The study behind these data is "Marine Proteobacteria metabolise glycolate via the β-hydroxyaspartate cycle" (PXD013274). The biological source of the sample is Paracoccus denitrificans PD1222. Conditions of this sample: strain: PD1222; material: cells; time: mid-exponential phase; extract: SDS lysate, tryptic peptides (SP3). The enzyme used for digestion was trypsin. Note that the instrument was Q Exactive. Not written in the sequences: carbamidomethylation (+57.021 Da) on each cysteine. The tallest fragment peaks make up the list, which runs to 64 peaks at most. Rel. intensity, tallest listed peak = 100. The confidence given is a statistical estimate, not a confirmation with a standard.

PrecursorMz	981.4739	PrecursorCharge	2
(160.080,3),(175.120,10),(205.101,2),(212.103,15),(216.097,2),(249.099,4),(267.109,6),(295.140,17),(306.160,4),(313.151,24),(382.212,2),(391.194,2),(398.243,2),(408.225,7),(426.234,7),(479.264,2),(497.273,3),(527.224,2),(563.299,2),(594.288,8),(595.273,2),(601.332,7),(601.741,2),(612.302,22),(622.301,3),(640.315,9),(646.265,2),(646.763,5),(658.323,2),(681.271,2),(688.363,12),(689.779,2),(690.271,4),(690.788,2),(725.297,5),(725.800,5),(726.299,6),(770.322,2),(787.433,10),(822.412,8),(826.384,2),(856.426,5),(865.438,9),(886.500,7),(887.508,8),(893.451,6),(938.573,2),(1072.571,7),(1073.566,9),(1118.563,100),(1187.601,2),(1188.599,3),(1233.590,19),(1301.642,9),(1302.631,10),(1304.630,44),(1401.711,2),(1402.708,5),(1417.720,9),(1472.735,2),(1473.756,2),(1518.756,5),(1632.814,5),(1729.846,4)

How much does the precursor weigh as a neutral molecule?
The neutral mass is 1960.933 Da, from (m/z − 1.00728) × 2.

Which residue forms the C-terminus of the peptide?
Arginine (R).

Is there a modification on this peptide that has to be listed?
No reportable modification.

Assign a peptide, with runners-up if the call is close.
MTPNTIADPQAGTTSGIMR
Probability: 99%

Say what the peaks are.
y1 at 175.120, y2 at 306.160, y5 at 563.299, y8 at 822.412, y9 at 893.451, y11 at 1118.563, y12 at 1233.590, y13 at 1304.630, y14 at 1417.720, y15 at 1518.756, y16 at 1632.814, y17 at 1729.846, y17 2+ at 865.438, b6 at 658.323, y17-H2O 2+ at 856.426, b5-H2O at 527.224, b6-H2O at 640.315, b8-H2O at 826.384, a2 at 205.101, int(PN) at 212.103, int(NT) at 216.097, int(TPN-H2O) at 295.140, int(TPN) at 313.151, int(PNTI) at 426.234, int(PNTIA) at 497.273, int(PNTIAD) at 612.302

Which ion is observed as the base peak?
The ion y11 gives the peak at m/z 1118.563; it corresponds to the last 11 residues (PQAGTTSGIMR), charge 1+.

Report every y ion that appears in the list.
y1, y2, y5, y8, y9, y11, y12, y13, y14, y15, y16 and y17.

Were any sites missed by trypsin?
No.

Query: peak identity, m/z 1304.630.
For m/z 1304.630, the assignment is y13: the last 13 residues (ADPQAGTTSGIMR), charge 1+.